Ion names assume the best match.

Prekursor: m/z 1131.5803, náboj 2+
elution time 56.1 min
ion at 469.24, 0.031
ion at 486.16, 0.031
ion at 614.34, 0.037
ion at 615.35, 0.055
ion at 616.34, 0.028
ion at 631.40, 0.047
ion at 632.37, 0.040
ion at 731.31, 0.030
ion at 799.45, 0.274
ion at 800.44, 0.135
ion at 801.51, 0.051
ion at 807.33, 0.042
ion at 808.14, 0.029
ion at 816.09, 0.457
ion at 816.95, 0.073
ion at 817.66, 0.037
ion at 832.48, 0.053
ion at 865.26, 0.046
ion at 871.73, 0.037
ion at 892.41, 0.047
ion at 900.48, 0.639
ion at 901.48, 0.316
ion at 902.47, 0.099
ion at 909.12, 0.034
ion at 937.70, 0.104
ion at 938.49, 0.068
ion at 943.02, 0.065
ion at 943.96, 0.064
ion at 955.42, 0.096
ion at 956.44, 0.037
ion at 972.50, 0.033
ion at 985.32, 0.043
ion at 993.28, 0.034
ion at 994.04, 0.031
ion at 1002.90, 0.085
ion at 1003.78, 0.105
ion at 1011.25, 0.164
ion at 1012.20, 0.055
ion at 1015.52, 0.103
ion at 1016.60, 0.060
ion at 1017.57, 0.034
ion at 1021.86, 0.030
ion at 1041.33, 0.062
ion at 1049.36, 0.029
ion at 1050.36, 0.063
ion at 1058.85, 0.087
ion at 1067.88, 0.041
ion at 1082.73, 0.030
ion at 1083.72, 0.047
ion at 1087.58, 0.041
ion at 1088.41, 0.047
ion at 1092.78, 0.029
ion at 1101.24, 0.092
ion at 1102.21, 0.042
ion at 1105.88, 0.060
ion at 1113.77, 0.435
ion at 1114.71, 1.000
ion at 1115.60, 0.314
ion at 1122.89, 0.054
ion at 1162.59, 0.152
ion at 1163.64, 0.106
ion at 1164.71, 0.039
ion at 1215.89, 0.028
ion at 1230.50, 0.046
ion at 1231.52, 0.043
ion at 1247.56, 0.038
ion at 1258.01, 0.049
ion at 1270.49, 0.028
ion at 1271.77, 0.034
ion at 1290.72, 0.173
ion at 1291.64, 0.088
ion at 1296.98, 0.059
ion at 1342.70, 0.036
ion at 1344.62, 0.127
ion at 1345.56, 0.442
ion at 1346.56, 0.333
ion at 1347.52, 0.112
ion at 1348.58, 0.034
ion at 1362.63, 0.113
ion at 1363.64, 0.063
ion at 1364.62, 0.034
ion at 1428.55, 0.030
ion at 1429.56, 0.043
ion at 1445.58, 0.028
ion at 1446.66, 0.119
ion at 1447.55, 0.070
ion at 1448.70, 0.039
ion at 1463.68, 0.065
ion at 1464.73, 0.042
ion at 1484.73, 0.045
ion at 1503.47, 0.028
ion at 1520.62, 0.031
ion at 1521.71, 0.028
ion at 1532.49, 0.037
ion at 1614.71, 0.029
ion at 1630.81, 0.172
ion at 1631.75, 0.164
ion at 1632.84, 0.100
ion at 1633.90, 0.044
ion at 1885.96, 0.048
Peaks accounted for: 631.40 y6 | 799.45 y8 +PA | 900.48 y9 +T | 1015.52 y10 +D | 1162.59 y11 +F | 1290.72 y12 +K | 1630.81 y15 +PNE | 816.09 y15^2 | 937.70 y18^2 +GGE | 1011.25 y19^2 +F | 972.50 b9 | 1247.56 b11 +KF | 1362.63 b12 +D | 1463.68 b13 +T | 1631.75 b15 +PA | 486.16 b5-NH3 | 615.35 b6-NH3 | 955.42 b9-NH3 | 1230.50 b11-NH3 | 1344.62 b12-H2O | 1345.56 b12-NH3 | 1445.58 b13-H2O | 1446.66 b13-NH3 | 1614.71 b15-NH3 | 616.34 b6-NH3 13C | 800.44 y8 13C | 901.48 y9 13C | 956.44 b9-NH3 13C | 1016.60 y10 13C | 1163.64 y11 13C | 1231.52 b11-NH3 13C | 1291.64 y12 13C | 1346.56 b12-NH3 13C | 1363.64 b12 13C | 1447.55 b13-NH3 13C | 1464.73 b13 13C | 1632.84 b15 13C
Best candidate: QLFGGEPNEKFDTPAGNVTLK, 99%
Modifications: none | Monoisotopic mass: 2261.1328 Da | Error: +5.8 ppm | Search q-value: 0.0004

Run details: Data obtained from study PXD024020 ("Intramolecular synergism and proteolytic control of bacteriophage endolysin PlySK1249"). Species in the dataset: Streptococcus agalactiae FSL S3-026 and Streptococcus dysgalactiae subsp. equisimilis SK1249. The digestion used trypsin. Low-resolution MS/MS; allow 0.5 m/z on fragment masses.